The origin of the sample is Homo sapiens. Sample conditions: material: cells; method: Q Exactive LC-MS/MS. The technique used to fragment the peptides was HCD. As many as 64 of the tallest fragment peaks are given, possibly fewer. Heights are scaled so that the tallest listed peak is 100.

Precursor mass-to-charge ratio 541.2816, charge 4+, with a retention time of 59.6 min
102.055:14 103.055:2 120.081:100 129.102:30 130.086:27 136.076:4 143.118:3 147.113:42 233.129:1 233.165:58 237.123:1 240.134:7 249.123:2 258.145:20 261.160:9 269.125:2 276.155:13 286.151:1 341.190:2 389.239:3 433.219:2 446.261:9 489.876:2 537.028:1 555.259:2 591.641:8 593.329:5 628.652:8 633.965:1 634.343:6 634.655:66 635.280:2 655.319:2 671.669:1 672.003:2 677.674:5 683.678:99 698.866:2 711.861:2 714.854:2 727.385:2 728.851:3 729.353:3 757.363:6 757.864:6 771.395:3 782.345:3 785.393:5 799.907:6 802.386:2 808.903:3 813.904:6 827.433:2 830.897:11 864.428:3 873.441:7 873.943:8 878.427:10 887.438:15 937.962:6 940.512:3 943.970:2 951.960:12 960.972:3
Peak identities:
147.113: y1 +K
276.155: y2 +E
389.239: y3 +L
446.261: y4 +G
593.329: y5 +F
827.433: y7 +SF
940.512: y8 +L
634.343: y11^2+ +NGR
698.866: y12^2+ +E
808.903: y14^2+ +YG
591.641: y15^3+ +R
634.655: y16^3+ +E
683.678: y17^3+ +F
261.160: b2 +LF
711.861: b12^2+
785.393: b13^2+ +F
887.438: b15^2+ +FG
129.102: y1-H2O
130.086: y1-NH3
258.145: y2-H2O
799.907: y14-H2O^2+
878.427: b15-H2O^2+
233.165: a2
537.028: parent-NH3^4+
286.151: internal ER
433.219: internal FER
102.055: E immonium
120.081: F immonium
136.076: Y immonium
First choice: LFERYGENGRLSFFGLEK
Probability: 99%
Modifications: none; Intensity explained: 81%; Bonds covered: 14 of 17; From protein: Zinc transporter ZIP10 (SLC39A10, Q9ULF5); Protein positions: 67-84; Residues whose order the peaks leave open: Y5-G6, N8-R10